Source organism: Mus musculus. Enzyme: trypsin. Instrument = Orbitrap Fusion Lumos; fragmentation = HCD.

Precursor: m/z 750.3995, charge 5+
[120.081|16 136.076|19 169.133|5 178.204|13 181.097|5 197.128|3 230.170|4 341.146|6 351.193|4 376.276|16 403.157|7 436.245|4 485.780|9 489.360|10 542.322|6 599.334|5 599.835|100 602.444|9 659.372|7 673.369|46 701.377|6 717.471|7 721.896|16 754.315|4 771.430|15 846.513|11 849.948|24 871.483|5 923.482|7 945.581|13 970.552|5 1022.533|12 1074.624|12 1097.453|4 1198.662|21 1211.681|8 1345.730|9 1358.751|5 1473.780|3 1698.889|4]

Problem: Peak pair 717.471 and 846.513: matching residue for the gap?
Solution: They sit 129.042 apart, and that matches glutamate (E) (residue mass 129.043).

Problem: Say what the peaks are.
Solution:
376.276 → y1 +K[TMT6plex]
489.360 → y2 +I
602.444 → y3 +L
717.471 → y4 +D
846.513 → y5 +E
945.581 → y6 +V
1074.624 → y7 +E
1211.681 → y8 +H
1358.751 → y9 +F
1473.780 → y10 +D
1698.889 → y12 +PQ
849.948 → y12++
923.482 → y13++ +F
1022.533 → y15++ +PT
701.377 → b4
351.193 → b4++
871.483 → b6 +GI
436.245 → b6++
970.552 → b7 +V
485.780 → b7++
542.322 → b8++ +L
1198.662 → b9 +D
599.835 → b9++
1345.730 → b10 +F
673.369 → b10++
721.896 → b11++ +P
771.430 → b12++ +V
169.133 → int. PV-CO
197.128 → int. PV
341.146 → int. PQD
754.315 → int. PQDFHE
120.081 → immonium F
136.076 → immonium Y
230.170 → cleaved tag

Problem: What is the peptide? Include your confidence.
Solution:
1) [TMT6plex]-RAEDGIVLDFPVYPTFPQDFHEVEDLIK[TMT6plex]: 99%

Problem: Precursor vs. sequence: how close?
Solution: Against the calculated m/z of 750.3993, the error is +0.3 ppm.